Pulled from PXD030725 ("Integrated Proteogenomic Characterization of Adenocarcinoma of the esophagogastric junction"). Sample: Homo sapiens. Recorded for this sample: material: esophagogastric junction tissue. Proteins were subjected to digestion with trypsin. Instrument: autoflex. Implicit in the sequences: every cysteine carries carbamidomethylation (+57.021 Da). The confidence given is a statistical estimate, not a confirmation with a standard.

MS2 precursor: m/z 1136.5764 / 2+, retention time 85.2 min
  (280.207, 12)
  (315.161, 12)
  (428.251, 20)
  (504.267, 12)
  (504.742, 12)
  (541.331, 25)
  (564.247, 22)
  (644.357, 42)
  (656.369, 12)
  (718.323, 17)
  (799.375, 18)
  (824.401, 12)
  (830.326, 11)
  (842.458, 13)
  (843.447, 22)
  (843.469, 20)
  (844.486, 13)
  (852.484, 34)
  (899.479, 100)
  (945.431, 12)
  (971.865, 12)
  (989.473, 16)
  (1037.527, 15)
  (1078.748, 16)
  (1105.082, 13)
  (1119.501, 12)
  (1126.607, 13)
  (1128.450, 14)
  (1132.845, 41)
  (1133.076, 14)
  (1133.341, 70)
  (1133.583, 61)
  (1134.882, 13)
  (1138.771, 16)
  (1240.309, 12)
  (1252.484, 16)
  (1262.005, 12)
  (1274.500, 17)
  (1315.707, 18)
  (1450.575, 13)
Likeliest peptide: TVGGILDFYM(ox)FLGPTPEVATK
Certainty: good, 90%
Could also be: none found
Modifications: oxidation on M10; Molecular formula: C106H162N22O31S; Matched intensity: 25%; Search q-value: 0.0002; Protein: Sucrase-isomaltase, intestinal (SI, P14410); Taxon: Homo sapiens; Observed mass: 2271.138 Da; Residues whose order the peaks leave open: T1-G4, D7-L12, P14-T15, P16-K21
Interpreted peaks:
b4+	315.161
b5+	428.251
b6+	541.331
y6+	644.357
y8+	842.458
y9+	899.479